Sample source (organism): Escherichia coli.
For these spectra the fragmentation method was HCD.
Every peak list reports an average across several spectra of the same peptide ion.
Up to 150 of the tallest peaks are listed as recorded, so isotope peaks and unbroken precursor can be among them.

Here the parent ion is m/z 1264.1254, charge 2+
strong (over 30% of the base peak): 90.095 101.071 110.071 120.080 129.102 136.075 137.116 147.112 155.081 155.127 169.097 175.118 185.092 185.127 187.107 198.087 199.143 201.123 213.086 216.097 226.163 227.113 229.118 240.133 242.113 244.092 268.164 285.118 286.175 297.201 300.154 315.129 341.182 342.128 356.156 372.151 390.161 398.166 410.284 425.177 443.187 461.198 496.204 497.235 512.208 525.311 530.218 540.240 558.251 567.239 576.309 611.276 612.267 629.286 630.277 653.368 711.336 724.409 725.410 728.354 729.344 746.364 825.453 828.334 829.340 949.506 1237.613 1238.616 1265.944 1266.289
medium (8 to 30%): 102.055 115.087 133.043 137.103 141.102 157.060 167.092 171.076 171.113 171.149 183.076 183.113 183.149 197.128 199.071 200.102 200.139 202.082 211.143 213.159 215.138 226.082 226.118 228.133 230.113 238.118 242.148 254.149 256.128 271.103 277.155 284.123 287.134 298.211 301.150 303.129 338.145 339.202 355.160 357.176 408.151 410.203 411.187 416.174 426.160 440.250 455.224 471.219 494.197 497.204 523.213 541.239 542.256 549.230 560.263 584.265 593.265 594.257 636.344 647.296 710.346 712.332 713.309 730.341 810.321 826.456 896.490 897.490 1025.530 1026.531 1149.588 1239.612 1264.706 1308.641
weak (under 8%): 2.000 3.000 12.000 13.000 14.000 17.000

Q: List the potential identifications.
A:
1) SSNTASVVVLC[+57.0215]TAPDEATAQDLAAK[+8.0142]: 0.99

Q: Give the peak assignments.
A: [(342.13, "int PDE"), (1237.61, "y12"), (443.19, "b5-H2O"), (137.12, "y1-H2O"), (372.15, "b4-H2O"), (1238.62, "y12 iso1"), (410.28, "y4"), (390.16, "b4"), (724.41, "y7"), (629.29, "b7-H2O"), (285.12, "int SNT-H2O"), (155.13, "y1"), (653.37, "y6"), (825.45, "y8"), (525.31, "y5"), (297.20, "y3"), (728.35, "b8-H2O"), (530.22, "b6-H2O"), (226.16, "y2"), (101.07, "Imm-Q"), (286.18, "int SVV"), (461.20, "b5"), (315.13, "int AQD"), (268.16, "int SVV-H2O"), (729.34, "b8-NH3"), (630.28, "b7-NH3"), (300.15, "int DLA"), (746.36, "b8"), (725.41, "y7 iso1"), (896.49, "y9"), (416.17, "int TAQD"), (303.13, "int SNT"), (1025.53, "y10"), (284.12, "int APD"), (647.30, "b7"), (102.06, "Imm-E"), (357.18, "int QDL"), (287.13, "int NTA"), (636.34, "y6-NH3"), (826.46, "y8 iso1"), (298.21, "int VVV"), (1026.53, "y10 iso1"), (271.10, "b3-H2O"), (897.49, "y9 iso1"), (133.04, "Imm-C(cam)"), (730.34, "b8-NH3 iso1"), (157.06, "b2-H2O"), (1239.61, "y12 iso2"), (301.15, "int TAQ"), (1308.64, "y13")]

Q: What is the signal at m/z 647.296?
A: m/z 647.296 corresponds to b7, i.e. the first 7 residues (SSNTASV), charge 1+.

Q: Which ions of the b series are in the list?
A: b4, b5, b7 and b8.